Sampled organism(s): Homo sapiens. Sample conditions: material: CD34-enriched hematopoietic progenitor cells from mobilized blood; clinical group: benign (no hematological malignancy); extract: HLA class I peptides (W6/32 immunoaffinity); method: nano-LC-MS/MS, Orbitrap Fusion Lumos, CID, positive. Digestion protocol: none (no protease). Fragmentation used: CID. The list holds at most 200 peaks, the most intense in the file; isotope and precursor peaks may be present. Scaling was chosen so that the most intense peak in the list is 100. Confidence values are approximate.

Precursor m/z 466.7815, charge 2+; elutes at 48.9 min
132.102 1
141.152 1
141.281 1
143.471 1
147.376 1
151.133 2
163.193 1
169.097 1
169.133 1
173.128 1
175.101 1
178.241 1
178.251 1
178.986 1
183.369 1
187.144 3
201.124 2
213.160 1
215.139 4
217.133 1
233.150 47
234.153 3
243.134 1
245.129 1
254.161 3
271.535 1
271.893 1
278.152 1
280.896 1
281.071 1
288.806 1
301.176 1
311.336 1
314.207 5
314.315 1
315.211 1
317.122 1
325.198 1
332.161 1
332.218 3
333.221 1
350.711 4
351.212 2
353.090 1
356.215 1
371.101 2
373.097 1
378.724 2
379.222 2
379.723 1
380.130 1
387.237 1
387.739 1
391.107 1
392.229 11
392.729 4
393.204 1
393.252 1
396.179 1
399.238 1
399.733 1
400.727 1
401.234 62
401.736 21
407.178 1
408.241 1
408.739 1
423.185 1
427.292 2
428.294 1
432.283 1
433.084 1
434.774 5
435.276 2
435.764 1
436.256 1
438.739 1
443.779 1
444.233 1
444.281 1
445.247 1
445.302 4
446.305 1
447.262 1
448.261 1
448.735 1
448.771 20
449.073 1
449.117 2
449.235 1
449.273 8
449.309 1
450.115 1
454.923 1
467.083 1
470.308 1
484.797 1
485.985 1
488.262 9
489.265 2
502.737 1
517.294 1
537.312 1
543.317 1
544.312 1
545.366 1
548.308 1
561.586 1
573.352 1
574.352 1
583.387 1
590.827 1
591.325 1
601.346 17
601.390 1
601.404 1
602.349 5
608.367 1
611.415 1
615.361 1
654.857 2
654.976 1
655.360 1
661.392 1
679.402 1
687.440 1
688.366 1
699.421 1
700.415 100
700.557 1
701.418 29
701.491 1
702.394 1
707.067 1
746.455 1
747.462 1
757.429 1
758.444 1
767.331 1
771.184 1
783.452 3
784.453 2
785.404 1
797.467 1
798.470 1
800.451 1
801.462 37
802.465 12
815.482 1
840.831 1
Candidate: RPAYLVTL 0.99
PTMs: none | Chemical formula: C44H73N11O11 | Mass error: -0.7 ppm | Matched intensity: 81% | Bond coverage: 6 of 7 | Protein: COMM domain-containing protein 3 (COMMD3, Q9UBI1) | Protein positions: 146-153 | Neutral mass: 931.548 Da | Order taken from the database: R1-P2
Labelled peaks:
  132.102 y1
  169.097 internal PA
  173.128 internal VT-CO
  201.124 internal VT
  213.160 internal LV
  215.139 y2-H2O
  233.150 y2
  234.153 y2 13C
  254.161 b2
  301.176 b5^2+
  314.207 y3-H2O
  315.211 y3-H2O 13C
  325.198 b3
  332.161 internal PAY
  332.218 y3
  333.221 y3 13C
  350.711 b6^2+
  351.212 b6^2+ 13C
  392.229 b7-H2O^2+
  392.729 b7-H2O^2+ 13C
  401.234 b7^2+
  401.736 b7^2+ 13C
  427.292 y4-H2O
  428.294 y4-H2O 13C
  445.247 internal PAYL
  445.302 y4
  446.305 y4 13C
  447.262 internal AYLV
  488.262 b4
  489.265 b4 13C
  544.312 internal PAYLV
  573.352 a5
  574.352 a5 13C
  601.346 b5
  602.349 b5 13C
  608.367 y5
  661.392 y6-H2O
  679.402 y6
  700.415 b6
  701.418 b6 13C
  758.444 y7-H2O
  783.452 b7-H2O
  784.453 b7-H2O 13C
  801.462 b7
  802.465 b7 13C